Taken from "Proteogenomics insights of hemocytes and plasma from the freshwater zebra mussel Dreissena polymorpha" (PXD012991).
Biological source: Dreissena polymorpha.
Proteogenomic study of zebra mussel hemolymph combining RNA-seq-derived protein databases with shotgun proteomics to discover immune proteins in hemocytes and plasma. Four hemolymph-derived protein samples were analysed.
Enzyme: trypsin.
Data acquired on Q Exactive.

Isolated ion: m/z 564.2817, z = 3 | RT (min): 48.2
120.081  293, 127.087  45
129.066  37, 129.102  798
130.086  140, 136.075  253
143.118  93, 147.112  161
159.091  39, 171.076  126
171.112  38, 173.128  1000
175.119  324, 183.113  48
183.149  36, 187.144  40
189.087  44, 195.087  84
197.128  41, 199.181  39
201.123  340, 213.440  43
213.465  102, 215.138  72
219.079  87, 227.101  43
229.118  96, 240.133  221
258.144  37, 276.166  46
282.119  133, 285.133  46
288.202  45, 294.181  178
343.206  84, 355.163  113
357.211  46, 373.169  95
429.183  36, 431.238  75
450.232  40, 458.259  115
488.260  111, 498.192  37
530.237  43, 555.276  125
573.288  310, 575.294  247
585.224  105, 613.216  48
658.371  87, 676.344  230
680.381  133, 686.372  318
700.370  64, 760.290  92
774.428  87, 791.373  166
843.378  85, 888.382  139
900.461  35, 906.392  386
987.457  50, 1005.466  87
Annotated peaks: 173.128 a2, 129.102 y1-H2O, 906.392 y8, 201.123 b2, 686.372 b6, 573.288 b5, 120.081 imm(F), 575.294 y5, 676.344 y6, 240.133 int. EK-H2O, 294.181 y2, 791.373 y7, 147.112 y1, 130.086 y1-NH3, 888.382 y8-H2O, 282.119 int. SGH, 171.076 int. TS-H2O, 555.276 b5-H2O, 458.259 b4, 355.163 int. EKD-H2O, 488.260 y4, 229.118 int. DI, 373.169 int. EKD, 1005.466 y9, 195.087 int. GH, 431.238 y3, 987.457 y9-H2O, 183.113 b2-H2O, 357.211 int. KDI, 285.133 int. HF, 189.087 int. TS, 258.144 int. EK, 900.461 b8
ID: SLEKDIVDDTSGHFK (almost certain)
Formula: C73H115N19O27
Monoisotopic mass: 1689.8210 Da
Precursor mass error: +1.4 ppm
Intensity explained: 73%
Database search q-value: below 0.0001
Source protein: Annexin (DPMN_036687, A0A9D4RP24)
Position in protein: 135-149
Measured neutral mass: 1689.823 Da
Residues whose order the peaks leave open: S1-L2, E3-K4